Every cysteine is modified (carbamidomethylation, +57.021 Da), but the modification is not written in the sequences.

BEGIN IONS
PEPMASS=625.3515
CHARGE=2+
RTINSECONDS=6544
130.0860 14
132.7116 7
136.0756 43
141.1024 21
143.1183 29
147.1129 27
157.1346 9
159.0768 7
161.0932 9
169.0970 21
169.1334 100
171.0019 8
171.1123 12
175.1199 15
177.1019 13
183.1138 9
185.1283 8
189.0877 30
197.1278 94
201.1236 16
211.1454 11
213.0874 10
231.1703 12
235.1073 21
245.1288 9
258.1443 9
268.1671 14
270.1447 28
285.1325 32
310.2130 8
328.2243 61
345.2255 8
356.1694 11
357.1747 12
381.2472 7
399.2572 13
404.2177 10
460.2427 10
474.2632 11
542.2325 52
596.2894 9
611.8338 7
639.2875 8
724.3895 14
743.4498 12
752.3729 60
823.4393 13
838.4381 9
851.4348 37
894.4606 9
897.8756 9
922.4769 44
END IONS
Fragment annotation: 231.1703 is y2+ +VL | 328.2243 is y3+ +P | 399.2572 is y4+ +A | 285.1325 is b2+ +HF | 356.1694 is b3+ +A | 542.2325 is b5+ +GE | 639.2875 is b6+ +P | 752.3729 is b7+ +L | 851.4348 is b8+ +V | 922.4769 is b9+ +A | 310.2130 is y3-H2O+ | 381.2472 is y4-H2O+ | 823.4393 is a8+
Best match: HFAGEPLVAPVL
Est. probability: 0.99
Mass error: +1.4 ppm; Bonds covered: 8 of 11; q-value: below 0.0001; Taxon: Cupriavidus metallidurans

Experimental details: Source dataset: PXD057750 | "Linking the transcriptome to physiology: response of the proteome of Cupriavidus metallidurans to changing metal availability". Sample origin: Cupriavidus metallidurans CH34. Experimental condition: medium: Tris-buffered mineral salt medium with sodium gluconate. Digestion enzyme: trypsin. Fragmentation: HCD; instrument: Orbitrap Exploris 480.